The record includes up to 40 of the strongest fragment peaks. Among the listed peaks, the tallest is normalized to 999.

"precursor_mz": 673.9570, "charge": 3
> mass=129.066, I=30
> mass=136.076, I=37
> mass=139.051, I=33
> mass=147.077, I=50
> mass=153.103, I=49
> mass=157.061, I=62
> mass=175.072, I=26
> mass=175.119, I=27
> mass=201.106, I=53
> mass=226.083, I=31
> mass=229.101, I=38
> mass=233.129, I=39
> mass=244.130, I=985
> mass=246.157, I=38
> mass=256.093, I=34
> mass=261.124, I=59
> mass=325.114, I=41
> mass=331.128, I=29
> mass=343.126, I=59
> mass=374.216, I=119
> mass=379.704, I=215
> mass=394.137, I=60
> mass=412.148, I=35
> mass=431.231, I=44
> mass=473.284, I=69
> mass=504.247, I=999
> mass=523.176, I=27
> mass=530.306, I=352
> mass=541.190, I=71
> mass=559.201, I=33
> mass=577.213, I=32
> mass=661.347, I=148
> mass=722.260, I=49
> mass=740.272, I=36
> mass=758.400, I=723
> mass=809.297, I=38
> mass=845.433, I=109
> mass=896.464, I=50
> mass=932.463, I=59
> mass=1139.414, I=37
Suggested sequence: EGSSSEYSSSSSSPMGVQAR
Confidence: almost certain, 99%
Mods: none; Precursor mass error: +0.2 ppm; Bonds covered: 11 of 19; Source protein: Zinc finger CCHC domain-containing protein 14 (ZCCHC14, Q8WYQ9); Protein positions: 413-432; Protein's organism: Homo sapiens; Observed mass: 2018.849 Da
Fragment matches:
* 175.119 = y1
* 246.157 = y2
* 374.216 = y3
* 473.284 = y4
* 530.306 = y5
* 661.347 = y6
* 758.400 = y7
* 379.704 = y7(2+)
* 845.433 = y8
* 932.463 = y9
* 577.213 = b6
* 740.272 = b7
* 256.093 = b3-H2O
* 343.126 = b4-H2O
* 559.201 = b6-H2O
* 722.260 = b7-H2O
* 809.297 = b8-H2O
* 147.077 = int SS-CO
* 157.061 = int SS-H2O
* 175.072 = int SS
* 201.106 = int PM-CO
* 229.101 = int PM
* 136.076 = immonium Y

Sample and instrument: Sample organism: Homo sapiens. Proteins were cut into peptides with trypsin. Fragmentation method: HCD.